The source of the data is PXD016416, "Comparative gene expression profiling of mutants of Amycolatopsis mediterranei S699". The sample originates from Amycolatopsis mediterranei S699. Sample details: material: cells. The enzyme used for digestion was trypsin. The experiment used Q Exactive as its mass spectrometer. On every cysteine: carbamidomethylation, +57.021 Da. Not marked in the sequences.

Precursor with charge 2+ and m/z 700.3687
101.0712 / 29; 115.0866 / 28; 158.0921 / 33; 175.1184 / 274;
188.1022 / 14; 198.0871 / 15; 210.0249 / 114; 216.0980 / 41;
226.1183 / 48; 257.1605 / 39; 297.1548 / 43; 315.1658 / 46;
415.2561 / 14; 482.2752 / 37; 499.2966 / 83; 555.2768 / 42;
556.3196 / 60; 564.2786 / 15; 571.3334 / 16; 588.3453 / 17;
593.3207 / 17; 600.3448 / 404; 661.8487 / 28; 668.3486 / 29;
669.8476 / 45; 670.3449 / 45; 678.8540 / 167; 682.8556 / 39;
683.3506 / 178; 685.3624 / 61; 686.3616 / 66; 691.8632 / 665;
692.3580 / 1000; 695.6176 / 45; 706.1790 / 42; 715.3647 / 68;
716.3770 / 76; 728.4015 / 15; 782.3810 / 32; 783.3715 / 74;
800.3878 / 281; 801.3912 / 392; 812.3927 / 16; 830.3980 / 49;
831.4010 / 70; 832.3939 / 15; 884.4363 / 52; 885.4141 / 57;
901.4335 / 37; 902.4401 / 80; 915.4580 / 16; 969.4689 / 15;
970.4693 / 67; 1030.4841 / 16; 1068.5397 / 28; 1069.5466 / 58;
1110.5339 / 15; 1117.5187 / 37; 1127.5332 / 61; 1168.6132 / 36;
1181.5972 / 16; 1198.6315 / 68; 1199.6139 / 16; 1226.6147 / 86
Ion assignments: 175.1184 [y1 +R]; 499.2966 [y4 +PQV]; 600.3448 [y5 +T]; 715.3647 [y6 +D]; 830.3980 [y7 +D]; 216.0980 [b2 +QS]; 315.1658 [b3 +V]; 685.3624 [b6 +VRD]; 800.3878 [b7 +D]; 901.4335 [b8 +T]; 158.0921 [y1-17]; 257.1605 [y2-17]; 482.2752 [y4-17]; 812.3927 [y7-18]; 969.4689 [y8-17]; 1068.5397 [y9-17]; 198.0871 [b2-18]; 297.1548 [b3-18]; 782.3810 [b7-18]; 101.0712 [a1]; 188.1022 [a2]; 226.1183 [internal-PQ]
Suggested sequence: QSVVRDDTPQVR, near certain
Explained intensity: 30% | Protein's organism: Amycolatopsis mediterranei | Observed mass: 1398.723 Da